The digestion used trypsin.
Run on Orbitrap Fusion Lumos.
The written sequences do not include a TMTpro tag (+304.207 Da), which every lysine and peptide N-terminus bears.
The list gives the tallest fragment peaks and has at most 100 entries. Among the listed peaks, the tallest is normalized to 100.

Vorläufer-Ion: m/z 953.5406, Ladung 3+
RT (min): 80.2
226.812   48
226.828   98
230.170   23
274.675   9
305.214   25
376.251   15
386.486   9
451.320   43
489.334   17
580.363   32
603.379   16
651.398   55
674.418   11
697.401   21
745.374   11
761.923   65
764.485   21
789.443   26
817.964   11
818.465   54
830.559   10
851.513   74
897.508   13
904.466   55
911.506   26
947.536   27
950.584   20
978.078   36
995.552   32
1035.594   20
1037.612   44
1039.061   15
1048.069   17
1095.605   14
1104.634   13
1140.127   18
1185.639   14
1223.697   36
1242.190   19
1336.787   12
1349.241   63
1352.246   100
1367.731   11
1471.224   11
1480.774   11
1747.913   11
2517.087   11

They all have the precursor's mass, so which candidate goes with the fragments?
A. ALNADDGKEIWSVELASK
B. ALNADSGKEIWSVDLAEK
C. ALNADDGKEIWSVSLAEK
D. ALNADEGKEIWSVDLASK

Result: C, ALNADDGKEIWSVSLAEK. Matched b and y ions per candidate: 20 for A, 15 for B, 25 for C and 9 for D.

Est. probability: 99%
Peak identities: 451.32 is y1 | 580.36 is y2 | 651.40 is y3 | 764.49 is y4 | 851.51 is y5 | 950.58 is y6 | 1037.61 is y7 | 1223.70 is y8 | 1336.79 is y9 | 978.08 is y12 2+ | 1035.59 is y13 2+ | 1185.64 is y16 2+ | 1242.19 is y17 2+ | 376.25 is b1 | 489.33 is b2 | 603.38 is b3 | 674.42 is b4 | 789.44 is b5 | 904.47 is b6 | 697.40 is b8 2+ | 761.92 is b9 2+ | 818.47 is b10 2+ | 911.51 is b11 2+ | 1048.07 is b14 2+ | 1140.13 is b16 2+ | 995.55 is b13-H2O 2+ | 1039.06 is b14-H2O 2+ | 1095.61 is b15-H2O 2+ | 947.54 is parent-H2O 3+ | 305.21 is whole tag